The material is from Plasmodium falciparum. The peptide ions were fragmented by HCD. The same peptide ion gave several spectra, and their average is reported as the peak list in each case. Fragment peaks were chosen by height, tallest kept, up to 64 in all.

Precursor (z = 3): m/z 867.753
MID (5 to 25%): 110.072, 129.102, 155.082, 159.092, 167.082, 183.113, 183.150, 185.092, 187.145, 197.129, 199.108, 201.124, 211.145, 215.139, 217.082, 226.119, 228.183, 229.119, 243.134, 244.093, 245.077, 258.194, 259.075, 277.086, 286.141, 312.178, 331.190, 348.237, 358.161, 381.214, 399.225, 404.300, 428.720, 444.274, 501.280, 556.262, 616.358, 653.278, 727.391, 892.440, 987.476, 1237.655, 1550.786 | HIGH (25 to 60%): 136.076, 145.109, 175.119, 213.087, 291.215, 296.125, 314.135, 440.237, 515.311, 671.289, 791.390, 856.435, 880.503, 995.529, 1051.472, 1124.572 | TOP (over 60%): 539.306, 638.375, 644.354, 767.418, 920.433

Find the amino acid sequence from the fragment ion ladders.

The precursor appears at m/z 867.753 with charge 3+; its neutral mass is 2600.237 Da.

y ladder from the C-terminus, baseline water + proton = 19.018:
y1 175.119: +156.101 = R
y2 312.178: +137.059 = H
y3 440.237: +128.059 = Q
y4 539.306: +99.069 = V
y5 638.375: +99.069 = V
y6 767.418: +129.043 = E
y7 880.503: +113.085 = L/I
y8 995.529: +115.026 = D
y9 1124.572: +129.043 = E
y10 1237.655: +113.083 = L/I
y? 1550.786: +313.131 = a gap (residues unknown)
Spacing between the final y ion and MH+: 1050.46 = a gap (residues unknown)

Beginning at a proton (1.007), read the b ions from the N-terminus:
b1 331.190: +330.183 = W with the terminal +144.10
b2 444.274: +113.084 = L/I
b3 515.311: +71.037 = A
b4 644.354: +129.043 = E
b5 791.390: +147.036 = M(+15.99)
b6 920.433: +129.043 = E
b7 1051.472: +131.039 = M

The steps fix [iTRAQ4plex]-WLAEM[Oxidation]EM(313.131 Da)LEDLEVVQHR, where a mass stands for residues that they leave open. L = Leu or Ile.

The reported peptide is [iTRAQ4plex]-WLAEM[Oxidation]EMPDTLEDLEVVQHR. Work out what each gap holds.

Gap 313.131 -> PDT (313.127)
The peptide's calculated mass is 2600.237 Da.

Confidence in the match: confident
Peaks accounted for: b6 (920.43); b4 (644.35); y5 (638.38); y4 (539.31); y6 (767.42); b7 (1051.47); y7 (880.50); y8 (995.53); internal PD (213.09); b3 (515.31); internal PDT (314.14); y1 (175.12); y9 (1124.57); y3 (440.24); internal PDT-H2O (296.13); b5 (791.39); b6-CH4SO (856.44); tag ion (145.11); internal PDTLED (671.29); immonium H (110.07); b2 (444.27); internal DL-CO (201.12); y2 (312.18); b1 (331.19); y13 (1550.79); internal DT (217.08); internal LE (243.13); b5-CH4SO (727.39); b7-CH4SO (987.48); y10 (1237.66); internal EM[Oxidation] (277.09); internal TL (215.14); internal PD-CO (185.09); immonium W (159.09); internal DL (229.12); internal LED (358.16); internal EM[Oxidation]-H2O (259.08); a6 (892.44); internal TL-CO (187.15); a4 (616.36); internal ED (245.08); internal PDTLE (556.26); internal TL-H2O (197.13)